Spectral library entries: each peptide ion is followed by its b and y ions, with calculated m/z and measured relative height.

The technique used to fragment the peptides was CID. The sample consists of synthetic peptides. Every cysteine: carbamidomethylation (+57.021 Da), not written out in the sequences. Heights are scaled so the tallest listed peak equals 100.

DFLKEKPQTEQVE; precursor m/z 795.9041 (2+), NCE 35
1344.679:4 (b11)
1328.706:2 (y11)
1216.621:25 (b10)
1215.622:10 (y10)
1087.578:31 (b9)
986.531:13 (b8)
958.484:21 (y8)
858.472:3 (b7)
830.389:62 (y7)
761.419:44 (b6)
738.391:44 (y12^2+)
733.336:3 (y6)
722.378:100 (b12^2+)
672.843:28 (b11^2+)
664.856:30 (y11^2+)
633.324:27 (b5)
608.314:17 (y10^2+)
605.278:4 (y5)
544.267:2 (y9^2+)
504.282:8 (b4)
429.740:1 (b7^2+)
376.187:13 (b3)
375.187:4 (y3)
263.103:12 (b2)
247.129:1 (y2)

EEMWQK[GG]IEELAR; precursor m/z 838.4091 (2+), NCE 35
1501.699:8 (b11)
1430.662:6 (b10)
1417.726:2 (y10)
1317.578:6 (b9)
1286.685:17 (y9)
1188.535:8 (b8)
1100.606:51 (y8)
1059.493:15 (b7)
972.547:75 (y7)
946.409:11 (b6)
773.888:7 (y11^2+)
730.409:84 (y6)
709.366:49 (y10^2+)
704.271:10 (b5)
643.846:36 (y9^2+)
617.325:100 (y5)
576.212:7 (b4)
550.807:9 (y8^2+)
530.250:15 (b7^2+)
488.283:46 (y4)
486.777:2 (y7^2+)
390.133:7 (b3)
359.240:24 (y3)
259.092:4 (b2)
246.156:8 (y2)

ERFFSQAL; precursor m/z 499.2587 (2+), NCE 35
866.416:38 (b7)
795.378:34 (b6)
712.366:7 (y6)
667.320:7 (b5)
580.288:17 (b4)
565.298:2 (y5)
433.711:100 (b7^2+)
418.230:12 (y4)
398.193:5 (b6^2+)
331.198:4 (y3)
286.151:5 (b2)
203.139:19 (y2)

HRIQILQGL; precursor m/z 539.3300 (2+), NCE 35
946.558:3 (b8)
940.594:1 (y8)
889.537:4 (b7)
784.493:3 (y7)
761.478:29 (b6)
671.409:1 (y6)
648.394:21 (b5)
473.783:41 (b8^2+)
445.272:100 (b7^2+)
430.266:9 (y4)
407.251:3 (b3)
381.243:12 (b6^2+)
324.701:5 (b5^2+)
317.182:6 (y3)
294.167:7 (b2)
189.123:1 (y2)

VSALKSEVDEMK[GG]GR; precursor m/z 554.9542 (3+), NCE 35
1189.577:2 (b11)
1058.536:8 (b10)
929.494:11 (b9)
849.388:10 (y6)
814.467:11 (b8)
782.393:79 (y13^2+)
744.872:4 (b13^2+)
738.877:100 (y12^2+)
734.361:11 (y5)
716.361:23 (b12^2+)
715.398:11 (b7)
703.359:26 (y11^2+)
646.817:12 (y10^2+)
605.319:33 (y4)
595.292:3 (b11^2+)
586.356:3 (b6)
582.769:3 (y9^2+)
539.253:6 (y8^2+)
529.772:12 (b10^2+)
499.324:7 (b5)
474.732:14 (y7^2+)
474.278:47 (y3)
465.251:10 (b9^2+)
425.198:17 (y6^2+)
407.737:5 (b8^2+)
371.229:4 (b4)
367.684:7 (y5^2+)
303.163:7 (y4^2+)
258.145:3 (b3)
237.643:2 (y3^2+)
232.140:16 (y2)
187.108:8 (b2)
175.119:2 (y1)

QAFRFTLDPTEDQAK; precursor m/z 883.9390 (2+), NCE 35
1620.765:2 (b14)
1549.728:2 (b13)
1421.670:9 (b12)
1306.643:5 (b11)
1264.606:2 (y11)
1177.600:1 (b10)
1117.537:2 (y10)
1016.490:1 (y9)
979.500:98 (b8)
903.405:4 (y8)
864.473:6 (b7)
819.910:2 (y14^2+)
810.886:4 (b14^2+)
788.378:100 (y7)
784.391:2 (y13^2+)
775.368:2 (b13^2+)
751.389:2 (b6)
711.338:2 (b12^2+)
590.278:2 (y5)
503.272:1 (b4)
461.235:5 (y4)
346.208:4 (y3)

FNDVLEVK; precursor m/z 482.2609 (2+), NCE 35
817.409:10 (b7)
816.446:19 (y7)
718.341:14 (b6)
702.403:100 (y6)
589.298:6 (b5)
587.376:24 (y5)
488.308:38 (y4)
377.146:21 (b3)
375.224:18 (y3)
262.119:36 (b2)
246.181:29 (y2)
244.658:12 (y4^2+)
147.113:5 (y1)

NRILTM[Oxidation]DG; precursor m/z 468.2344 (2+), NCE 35
745.403:41 (b6)
665.317:24 (y6)
598.367:30 (b5)
552.233:11 (y5)
497.319:100 (b4)
439.149:81 (y4)
430.718:62 (b7^2+)
411.213:2 (y7^2+)
384.235:14 (b3)
373.205:6 (b6^2+)
338.102:24 (y3)
271.151:24 (b2)
249.163:3 (b4^2+)
191.066:16 (y2)

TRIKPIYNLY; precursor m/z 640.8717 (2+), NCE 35
1099.662:2 (b9)
1023.587:3 (y8)
986.578:7 (b8)
910.503:2 (y7)
872.535:26 (b7)
782.408:28 (y6)
709.472:30 (b6)
596.388:4 (b5)
572.271:5 (y4)
550.335:100 (b9^2+)
512.297:2 (y8^2+)
499.335:52 (b4)
493.793:12 (b8^2+)
436.771:16 (b7^2+)
409.208:3 (y3)
371.240:8 (b3)
355.240:3 (b6^2+)
295.165:6 (y2)
258.156:7 (b2)

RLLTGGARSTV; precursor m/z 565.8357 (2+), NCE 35
974.563:44 (y10)
861.479:28 (y9)
748.395:28 (y8)
669.404:22 (b7)
647.347:17 (y7)
598.367:11 (b6)
541.346:17 (b5)
533.304:22 (y5)
507.296:100 (b10^2+)
487.785:11 (y10^2+)
484.324:17 (b4)
456.772:17 (b9^2+)
413.256:72 (b8^2+)
383.277:11 (b3)
270.192:6 (b2)

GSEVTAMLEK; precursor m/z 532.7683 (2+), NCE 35
920.476:10 (y8)
918.424:10 (b9)
791.433:40 (y7)
789.381:8 (b8)
692.365:100 (y6)
676.297:8 (b7)
591.317:39 (y5)
545.257:7 (b6)
520.280:23 (y4)
504.258:2 (y9^2+)
474.219:19 (b5)
460.742:16 (y8^2+)
389.239:15 (y3)
373.172:28 (b4)
346.686:3 (y6^2+)
276.155:6 (y2)
274.103:13 (b3)

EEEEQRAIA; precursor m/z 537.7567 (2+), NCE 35
872.374:18 (b7)
816.421:7 (y7)
801.337:2 (b6)
687.378:4 (y6)
558.336:7 (y5)
517.178:2 (b4)
493.233:100 (b8^2+)
436.691:21 (b7^2+)
430.277:7 (y4)
408.714:1 (y7^2+)
388.135:2 (b3)
274.176:1 (y3)
259.092:5 (b2)
203.139:5 (y2)

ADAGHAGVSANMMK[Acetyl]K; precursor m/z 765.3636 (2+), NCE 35
1383.614:11 (b14)
1272.619:1 (y12)
1215.597:2 (y11)
1213.509:12 (b13)
1082.468:8 (b12)
1078.538:50 (y10)
1007.501:65 (y9)
951.428:8 (b11)
950.480:11 (y8)
851.411:51 (y7)
837.385:4 (b10)
729.845:9 (y14^2+)
693.342:10 (y5)
692.311:8 (b14^2+)
679.316:31 (b8)
672.332:100 (y13^2+)
636.813:14 (y12^2+)
608.302:20 (y11^2+)
607.258:1 (b13^2+)
580.247:10 (b7)
579.299:6 (y4)
523.226:26 (b6)
504.254:2 (y9^2+)
476.218:2 (b11^2+)
452.189:17 (b5)
448.259:7 (y3)
426.209:2 (y7^2+)
317.218:10 (y2)
315.130:1 (b4)